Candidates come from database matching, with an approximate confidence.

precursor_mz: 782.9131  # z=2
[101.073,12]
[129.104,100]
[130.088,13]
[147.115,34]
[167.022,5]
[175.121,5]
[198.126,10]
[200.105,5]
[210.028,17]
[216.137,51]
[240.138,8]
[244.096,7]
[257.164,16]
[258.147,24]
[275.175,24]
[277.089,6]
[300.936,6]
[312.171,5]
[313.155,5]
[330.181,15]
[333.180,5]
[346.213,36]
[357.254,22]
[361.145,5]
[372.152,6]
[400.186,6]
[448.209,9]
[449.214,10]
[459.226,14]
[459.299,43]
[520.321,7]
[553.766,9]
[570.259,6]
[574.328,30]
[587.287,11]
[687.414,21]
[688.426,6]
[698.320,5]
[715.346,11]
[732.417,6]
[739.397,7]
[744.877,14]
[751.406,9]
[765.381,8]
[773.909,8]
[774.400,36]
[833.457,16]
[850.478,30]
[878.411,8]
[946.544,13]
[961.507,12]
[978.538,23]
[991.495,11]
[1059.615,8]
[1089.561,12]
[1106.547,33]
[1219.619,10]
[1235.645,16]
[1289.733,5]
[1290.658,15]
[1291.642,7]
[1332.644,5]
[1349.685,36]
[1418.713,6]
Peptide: SKNEQQYLDLAQK
ID confidence: 99%
Theoretical neutral mass: 1563.7893 Da | Explained intensity: 75% | From protein: Thymidylate synthase (thyA, A0ABS7V3A9) | Residues: 2-14 | Protein's organism: Leuconostoc gelidum | Precursor neutral mass: 1563.812 Da | Order not fixed by the main ion series: none
Fragment annotation: imm Q (101.073), y1-H2O (129.104), y1-NH3 (130.088), y1 (147.115), b2-H2O (198.126), AQ internal (200.105), b2 (216.137), NE internal (244.096), y2-H2O (257.164), y2-NH3 (258.147), y2 (275.175), b3-H2O (312.171), b3-NH3 (313.155), b3 (330.181), y3 (346.213), b4 (459.226), y4 (459.299), b9²⁺ (553.766), b5-NH3 (570.259), y5 (574.328), b5 (587.287), y6 (687.414), b6-NH3 (698.320), b6 (715.346), y12²⁺ (739.397), precursor-H2O²⁺ (773.909), precursor-NH3²⁺ (774.400), y7-NH3 (833.457), y7 (850.478), b7 (878.411), y8-NH3 (961.507), y8 (978.538), b8 (991.495), b10 (1219.619), y10 (1235.645), b11 (1290.658), y11 (1349.685), b12 (1418.713)

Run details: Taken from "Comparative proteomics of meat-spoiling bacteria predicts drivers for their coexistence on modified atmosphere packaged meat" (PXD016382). Conditions of this sample: material: bacterial cells; medium: meat simulation medium; time: exponential growth phase. Protease: trypsin. Precursors were fragmented using HCD; instrument: Q Exactive HF-X.